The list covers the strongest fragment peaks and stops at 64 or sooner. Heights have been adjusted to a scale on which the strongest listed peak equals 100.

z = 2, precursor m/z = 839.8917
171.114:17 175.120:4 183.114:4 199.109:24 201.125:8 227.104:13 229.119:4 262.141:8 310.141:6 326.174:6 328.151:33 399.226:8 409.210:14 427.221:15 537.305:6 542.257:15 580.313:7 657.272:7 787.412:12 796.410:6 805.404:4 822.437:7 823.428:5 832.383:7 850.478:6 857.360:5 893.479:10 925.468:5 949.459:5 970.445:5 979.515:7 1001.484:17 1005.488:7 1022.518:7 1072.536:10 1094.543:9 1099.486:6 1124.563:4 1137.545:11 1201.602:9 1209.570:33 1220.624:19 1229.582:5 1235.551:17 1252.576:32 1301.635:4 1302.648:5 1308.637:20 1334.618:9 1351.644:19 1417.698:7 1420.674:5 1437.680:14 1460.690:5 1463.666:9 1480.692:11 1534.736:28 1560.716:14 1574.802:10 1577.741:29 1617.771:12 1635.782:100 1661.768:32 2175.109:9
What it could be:
- TPEVDDEALEK(carb)FDK (good)
Mods: carbamylation on K11; Molecular formula: C72H111N17O29; Monoisotopic mass: 1677.7734 Da; Explained intensity: 46%; Bond coverage: 12 of 13; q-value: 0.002; Protein match: Beta-lactoglobulin (LGB, P02754); Residues: 141-154; Neutral mass: 1677.769 Da; Stretches of unproven order: D13-K14
Fragment matches:
328.151: b3
1252.576: y10
1577.741: y13
199.109: b2
1351.644: y11
1235.551: y10-NH3
171.114: a2
427.221: b4
409.210: y3
1560.716: y13-NH3
227.104: int(PE)
1137.545: y9
1480.692: y12
893.479: y7
1463.666: y12-NH3
1334.618: y11-NH3
399.226: a4
201.125: int(EV-CO)
262.141: y2
580.313: y4
657.272: b6
1005.488: y8-NH3
1022.518: y8
822.437: y6
326.174: int(PEV)
1099.486: b10
310.141: b3-H2O
857.360: b8
970.445: b9
229.119: int(EV)
805.404: y6-NH3

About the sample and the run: Species sampled: Homo sapiens. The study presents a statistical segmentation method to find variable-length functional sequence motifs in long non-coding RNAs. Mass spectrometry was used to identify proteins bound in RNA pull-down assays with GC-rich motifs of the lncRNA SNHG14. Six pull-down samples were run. Enzyme: trypsin. The instrument was Orbitrap Exploris 480. Multiply charged fragments may be listed at their singly charged m/z, since the data were charge-deconvoluted.